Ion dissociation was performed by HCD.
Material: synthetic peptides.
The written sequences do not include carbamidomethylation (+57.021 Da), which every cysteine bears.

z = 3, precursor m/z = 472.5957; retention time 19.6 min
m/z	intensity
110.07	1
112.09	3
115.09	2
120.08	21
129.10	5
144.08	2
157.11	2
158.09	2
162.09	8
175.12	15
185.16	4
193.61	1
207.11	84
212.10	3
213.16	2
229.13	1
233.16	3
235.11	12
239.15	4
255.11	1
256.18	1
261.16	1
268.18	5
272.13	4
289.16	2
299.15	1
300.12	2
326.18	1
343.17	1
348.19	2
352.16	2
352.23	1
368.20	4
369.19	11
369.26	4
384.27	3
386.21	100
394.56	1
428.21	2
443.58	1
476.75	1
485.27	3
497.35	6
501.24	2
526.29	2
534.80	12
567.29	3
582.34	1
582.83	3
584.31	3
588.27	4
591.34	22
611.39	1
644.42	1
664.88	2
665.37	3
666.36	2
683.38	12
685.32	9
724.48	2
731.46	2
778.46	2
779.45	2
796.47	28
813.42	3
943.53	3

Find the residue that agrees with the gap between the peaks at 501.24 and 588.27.
The step is 87.03; serine (S) has residue mass 87.03 and matches it.

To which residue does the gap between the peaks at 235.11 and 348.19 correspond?
The gap equals 113.08 and corresponds to leucine or isoleucine (L/I), which has a residue mass of 113.08.

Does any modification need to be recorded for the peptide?
None.

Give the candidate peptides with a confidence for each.
SFLVRKPSDPNR 99%

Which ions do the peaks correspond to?
386.21 is y3, 207.11 is a2, 591.34 is y10++, 120.08 is imm. F, 175.12 is y1, 235.11 is b2, 534.80 is y9++, 369.19 is y3-NH3, 685.32 is y6, 497.35 is internal-LVRK, 369.26 is internal-LVR, 368.20 is y3-H2O, 588.27 is y5, 185.16 is internal-LV-CO, 272.13 is y2-NH3, 233.16 is internal-FL-CO, 813.42 is y7, 582.83 is y10-NH3++, 485.27 is y8++, 665.37 is y11++ 13C, 384.27 is internal-VRK, 212.10 is internal-PN, 112.09 is imm. R-NH3, 731.46 is b6, 526.29 is y9-NH3++, 664.88 is y11++, 428.21 is internal-KPSD, 158.09 is y1-NH3, 501.24 is y4, 213.16 is internal-LV, 348.19 is b3, 157.11 is y1-H2O, 300.12 is internal-PSD, 289.16 is y2, 261.16 is internal-FL, 582.34 is y10-H2O++, 443.58 is y11+++, 343.17 is y6++, 476.75 is y8-NH3++, 394.56 is y10+++, 193.61 is y3++, 256.18 is internal-VR